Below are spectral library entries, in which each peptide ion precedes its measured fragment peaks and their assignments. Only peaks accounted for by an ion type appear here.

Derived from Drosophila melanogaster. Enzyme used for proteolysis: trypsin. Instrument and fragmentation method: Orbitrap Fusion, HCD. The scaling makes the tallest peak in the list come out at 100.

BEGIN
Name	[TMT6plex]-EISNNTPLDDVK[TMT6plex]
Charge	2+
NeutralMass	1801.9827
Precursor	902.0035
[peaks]
230.170: 100 <tag ion>
326.170: 5 <internal PLD>
331.217: 33 <a1>
359.212: 98 <b1>
376.275: 63 <y1>
441.197: 14 <internal PLDD>
444.301: 21 <a2>
472.296: 43 <b2>
475.343: 99 <y2>
531.333: 5 <a3>
540.266: 3 <internal PLDDV>
559.328: 23 <b3>
590.370: 55 <y3>
645.377: 7 <a4>
655.360: 4 <b4-H2O>
673.371: 27 <b4>
705.397: 17 <y4>
759.418: 17 <a5>
787.414: 44 <b5>
818.481: 4 <y5>
860.466: 21 <a6>
870.450: 7 <b6-H2O>
888.462: 39 <b6>
893.491: 14 <precursor-NH3 2+>
893.987: 23 <precursor-NH3 2+ isotope>
897.523: 3 <y6-H2O>
915.534: 64 <y6>
1016.581: 11 <y7>
1130.624: 5 <y8>
1131.626: 6 <y8 isotope>
1196.600: 4 <b9-NH3>
1197.602: 4 <b9-NH3 isotope>
1213.625: 12 <b9>
1214.627: 12 <b9 isotope>
1244.666: 4 <y9>
1245.668: 4 <y9 isotope>
1311.629: 5 <b10-NH3>
1312.629: 5 <b10-NH3 isotope>
1328.651: 17 <b10>
1329.654: 21 <b10 isotope>
1331.699: 9 <y10>
1332.701: 11 <y10 isotope>
END
P(correct): 0.90